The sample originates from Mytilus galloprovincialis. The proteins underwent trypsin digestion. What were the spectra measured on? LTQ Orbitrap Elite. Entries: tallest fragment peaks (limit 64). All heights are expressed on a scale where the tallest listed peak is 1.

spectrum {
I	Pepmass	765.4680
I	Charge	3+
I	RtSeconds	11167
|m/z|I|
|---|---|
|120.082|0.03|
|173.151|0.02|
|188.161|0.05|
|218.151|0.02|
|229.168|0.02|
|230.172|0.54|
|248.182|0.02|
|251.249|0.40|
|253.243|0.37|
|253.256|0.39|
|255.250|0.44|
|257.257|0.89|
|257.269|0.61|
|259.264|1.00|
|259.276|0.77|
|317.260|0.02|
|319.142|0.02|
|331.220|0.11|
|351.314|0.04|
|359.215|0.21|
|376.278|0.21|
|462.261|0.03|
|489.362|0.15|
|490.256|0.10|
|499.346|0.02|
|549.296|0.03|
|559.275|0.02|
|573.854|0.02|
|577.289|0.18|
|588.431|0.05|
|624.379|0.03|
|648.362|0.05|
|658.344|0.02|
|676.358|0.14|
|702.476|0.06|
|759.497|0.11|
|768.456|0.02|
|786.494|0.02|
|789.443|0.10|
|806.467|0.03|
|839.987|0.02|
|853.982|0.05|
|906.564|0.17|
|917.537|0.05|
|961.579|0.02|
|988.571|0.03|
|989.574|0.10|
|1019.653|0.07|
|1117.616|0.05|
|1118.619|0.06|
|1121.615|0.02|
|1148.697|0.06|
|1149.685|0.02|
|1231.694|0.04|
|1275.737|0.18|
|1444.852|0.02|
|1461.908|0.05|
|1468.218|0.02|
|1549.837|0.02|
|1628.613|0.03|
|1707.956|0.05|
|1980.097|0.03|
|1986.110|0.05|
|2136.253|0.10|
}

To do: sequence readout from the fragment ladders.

Converting the precursor at m/z 765.4680 (3+) to neutral mass gives 2293.382 Da.

y-ion ladder, read starting at the C-terminus, from H2O plus a proton (19.018):
y1 376.278: +357.260 = K(+229.16)
y2 489.362: +113.084 = L/I
y3 588.431: +99.069 = V
y4 702.476: +114.045 = N
y5 759.497: +57.021 = G
y6 906.564: +147.067 = F
y7 1019.653: +113.089 = L/I
y8 1148.697: +129.044 = E
Gap between the last y ion and the whole peptide (MH+): 1145.69 = a gap (residues unknown)

The b ions, taken from the N-terminus, build up from a proton (1.007):
b1 359.215: +358.208 = E with the terminal +229.16
b2 490.256: +131.041 = M
b3 577.289: +87.033 = S
b4 676.358: +99.069 = V
b5 789.443: +113.085 = L/I
b7 1275.737: +486.294 = possibly E + K(+229.16)

The complement of y 1148.697 lies 357.26 from b 789.443: K(+229.16)

Peptide match [TMT6plex]-EMSVLK[TMT6plex]EIFGNVLK[TMT6plex]; calc. mass 2293.369 Da. The ladders do not distinguish L from I.

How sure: 0.99
Annotation: {"intact tag": 230.172, "y1": 376.278, "b1": 359.215, "b7": 1275.737, "b3": 577.289, "y6": 906.564, "y2": 489.362, "b4": 676.358, "a1": 331.220, "y5": 759.497, "b5": 789.443, "b2": 490.256, "y7": 1019.653, "y4": 702.476, "y8": 1148.697, "b11^2": 853.982, "a4": 648.362, "y3": 588.431, "a2": 462.261, "a3": 549.296, "immonium F": 120.082, "b3-H2O": 559.275, "int FGN": 319.142, "b6^2": 573.854, "b4-H2O": 658.344, "b9^2": 768.456}